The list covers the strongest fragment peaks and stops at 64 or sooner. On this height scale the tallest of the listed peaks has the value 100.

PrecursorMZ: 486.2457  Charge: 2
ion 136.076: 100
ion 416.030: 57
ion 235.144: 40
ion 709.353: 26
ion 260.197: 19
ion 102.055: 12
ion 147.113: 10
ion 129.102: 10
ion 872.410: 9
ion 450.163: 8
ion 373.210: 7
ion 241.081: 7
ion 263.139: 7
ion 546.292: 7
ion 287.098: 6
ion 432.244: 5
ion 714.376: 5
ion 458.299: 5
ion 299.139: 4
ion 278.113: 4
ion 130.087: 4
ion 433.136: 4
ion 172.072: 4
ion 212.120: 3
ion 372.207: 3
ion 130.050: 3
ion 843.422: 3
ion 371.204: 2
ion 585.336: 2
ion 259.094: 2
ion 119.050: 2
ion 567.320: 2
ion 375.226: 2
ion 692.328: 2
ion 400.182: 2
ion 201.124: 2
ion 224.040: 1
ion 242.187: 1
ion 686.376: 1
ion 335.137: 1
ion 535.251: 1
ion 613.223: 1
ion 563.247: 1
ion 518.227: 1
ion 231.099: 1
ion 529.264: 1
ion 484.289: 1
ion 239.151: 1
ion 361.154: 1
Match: VYYNGDIK
Estimated confidence: 99%
Other candidates: none close
Molecular formula: C45H66N10O14 | Intensity explained: 66% | Protein match: Ketol-acid reductoisomerase (NADP(+)) (ilvC, P37253) | Protein positions: 4-11 | Organism: Bacillus subtilis | Residues the ladder does not order: none
Fragment ions: {"136.076": "imm. Y", "235.144": "a(2)", "709.353": "y(6)", "260.197": "y(2)", "147.113": "y(1)", "129.102": "y(1)-H2O", "872.410": "y(7)", "450.163": "int YNGD", "263.139": "b(2)", "546.292": "y(5)", "287.098": "int NGD", "432.244": "y(4)", "278.113": "int YN", "130.087": "y(1)-NH3", "172.072": "int NG", "375.226": "y(3)", "692.328": "y(6)-NH3", "400.182": "int NGDI", "242.187": "y(2)-H2O", "335.137": "int YNG", "529.264": "y(5)-NH3"}

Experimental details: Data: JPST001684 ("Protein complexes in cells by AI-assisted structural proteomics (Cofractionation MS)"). Sample source (organism): Bacillus subtilis subsp. subtilis str. 168. Recorded for this sample: strain: 168. The peptides come from proteins digested with trypsin. MS instrument: Q Exactive.